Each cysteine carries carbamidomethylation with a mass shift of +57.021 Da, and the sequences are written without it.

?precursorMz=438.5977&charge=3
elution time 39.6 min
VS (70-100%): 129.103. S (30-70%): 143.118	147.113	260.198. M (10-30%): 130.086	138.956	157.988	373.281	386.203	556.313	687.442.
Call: GIKEGAANSILIK (90%)
Monoisotopic mass: 1312.7715 Da; Explained intensity: 87%; Bonds covered: 5 of 12; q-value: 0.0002; Protein match: Enolase (eno, Q8DTS9); Protein positions: 329-341; Taxon: Streptococcus mutans; Precursor neutral mass: 1312.771 Da; Stretches of unproven order: G1-A6, N8-I10
Fragment matches:
129.103 → y1-H2O
130.086 → y1-NH3
143.118 → a2
147.113 → y1
260.198 → y2
373.281 → y3
386.203 → int KEGA
556.313 → b6
687.442 → y6

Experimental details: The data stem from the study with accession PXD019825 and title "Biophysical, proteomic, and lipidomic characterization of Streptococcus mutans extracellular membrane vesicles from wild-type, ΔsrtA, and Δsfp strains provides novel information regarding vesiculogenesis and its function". Taxonomy: Streptococcus mutans serotype C. Recorded for this sample: material: cytoplasmic membrane; medium: Terleckyj defined medium; genotype: srtA deletion. The digesting enzyme was trypsin. Acquisition was done on Q Exactive HF.